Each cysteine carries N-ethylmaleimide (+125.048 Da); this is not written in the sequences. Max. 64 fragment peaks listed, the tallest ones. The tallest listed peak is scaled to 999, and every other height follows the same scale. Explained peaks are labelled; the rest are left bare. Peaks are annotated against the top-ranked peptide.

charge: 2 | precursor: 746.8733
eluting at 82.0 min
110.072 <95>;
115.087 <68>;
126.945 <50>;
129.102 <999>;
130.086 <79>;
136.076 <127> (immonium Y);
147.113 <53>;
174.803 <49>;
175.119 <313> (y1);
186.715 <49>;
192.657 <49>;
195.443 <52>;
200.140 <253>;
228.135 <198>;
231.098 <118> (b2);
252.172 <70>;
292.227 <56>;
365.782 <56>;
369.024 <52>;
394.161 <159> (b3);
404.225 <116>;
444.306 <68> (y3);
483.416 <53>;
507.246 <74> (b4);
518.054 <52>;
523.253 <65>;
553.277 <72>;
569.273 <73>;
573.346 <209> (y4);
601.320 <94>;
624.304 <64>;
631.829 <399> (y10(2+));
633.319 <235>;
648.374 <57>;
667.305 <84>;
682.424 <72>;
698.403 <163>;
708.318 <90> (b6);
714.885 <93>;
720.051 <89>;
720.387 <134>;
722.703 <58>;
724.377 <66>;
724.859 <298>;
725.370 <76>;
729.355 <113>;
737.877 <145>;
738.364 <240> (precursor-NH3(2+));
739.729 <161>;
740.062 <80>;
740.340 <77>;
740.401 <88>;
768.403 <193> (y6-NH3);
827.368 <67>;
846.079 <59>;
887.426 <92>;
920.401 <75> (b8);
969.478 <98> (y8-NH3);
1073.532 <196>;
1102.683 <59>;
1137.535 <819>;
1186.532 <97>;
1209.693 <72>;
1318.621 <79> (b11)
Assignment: TEYLSNPDERLR
How sure: 99%
Formula: C63H101N19O23
Explained intensity: 26%
Source protein: Dynein heavy chain, cytoplasmic (Dhc64C, P37276)
Position in protein: 3536-3547
Protein's organism: Drosophila melanogaster
Neutral mass: 1491.732 Da

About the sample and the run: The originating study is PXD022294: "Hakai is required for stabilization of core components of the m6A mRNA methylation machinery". Biological source: Drosophila melanogaster. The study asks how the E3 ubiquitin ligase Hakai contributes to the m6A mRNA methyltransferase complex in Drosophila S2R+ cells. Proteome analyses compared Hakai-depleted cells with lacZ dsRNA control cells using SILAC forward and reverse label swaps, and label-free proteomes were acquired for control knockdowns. Experimental condition: strain: S2R+; material: cells; genotype: control knockdown (lacZ dsRNA). Proteolytic enzyme: trypsin. Setup: Q Exactive Plus, HCD.